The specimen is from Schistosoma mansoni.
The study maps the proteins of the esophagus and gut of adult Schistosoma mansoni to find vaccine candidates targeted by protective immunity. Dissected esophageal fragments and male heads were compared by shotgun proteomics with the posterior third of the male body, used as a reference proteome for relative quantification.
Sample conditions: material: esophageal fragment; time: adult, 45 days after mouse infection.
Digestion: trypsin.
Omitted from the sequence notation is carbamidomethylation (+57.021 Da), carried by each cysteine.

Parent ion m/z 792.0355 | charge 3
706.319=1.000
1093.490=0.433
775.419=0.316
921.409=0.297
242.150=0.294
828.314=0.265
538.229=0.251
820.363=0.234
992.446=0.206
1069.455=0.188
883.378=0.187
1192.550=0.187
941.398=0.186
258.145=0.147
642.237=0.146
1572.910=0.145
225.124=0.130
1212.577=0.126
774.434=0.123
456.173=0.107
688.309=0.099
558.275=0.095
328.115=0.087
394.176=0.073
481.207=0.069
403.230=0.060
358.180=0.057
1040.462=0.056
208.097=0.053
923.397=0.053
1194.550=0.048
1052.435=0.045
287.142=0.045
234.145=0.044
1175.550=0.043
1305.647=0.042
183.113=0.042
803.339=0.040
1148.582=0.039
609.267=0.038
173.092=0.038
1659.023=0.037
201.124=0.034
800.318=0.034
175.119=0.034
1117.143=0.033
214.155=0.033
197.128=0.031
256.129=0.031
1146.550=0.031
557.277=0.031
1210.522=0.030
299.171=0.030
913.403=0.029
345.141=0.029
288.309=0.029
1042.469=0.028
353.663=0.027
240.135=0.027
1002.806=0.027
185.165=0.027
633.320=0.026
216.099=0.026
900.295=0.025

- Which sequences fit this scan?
  IQPDDQGEWIVTATNPAGSCSK
Match confidence: 99%
Not ruled out: n/a

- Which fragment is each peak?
  TA internal 173.092
VT-H2O internal 183.113
VT internal 201.124
a2 214.155
TN internal 216.099
b2-NH3 225.124
y2 234.145
b2 242.150
PDD internal 328.115
y7 2+ 353.663
y3 394.176
QPDD internal 456.173
y4 481.207
y5 538.229
y6 609.267
PDDQGE internal 642.237
y7-H2O 688.309
y7 706.319
y8-NH3 803.339
y8 820.363
b8 883.378
y9 921.409
y10 992.446
b9-NH3 1052.435
b9 1069.455
y11 1093.490
y13 1305.647

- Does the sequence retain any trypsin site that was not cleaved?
  Missed sites: 0.

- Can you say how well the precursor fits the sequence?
  From the calculated m/z, 792.0375, an error of -2.5 ppm follows.

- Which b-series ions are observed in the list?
  b2, b8 and b9.

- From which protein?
  Nesprin-1 (A0A5K4FED1), residues 2826 to 2847 (other genes whose proteins hold it: 2).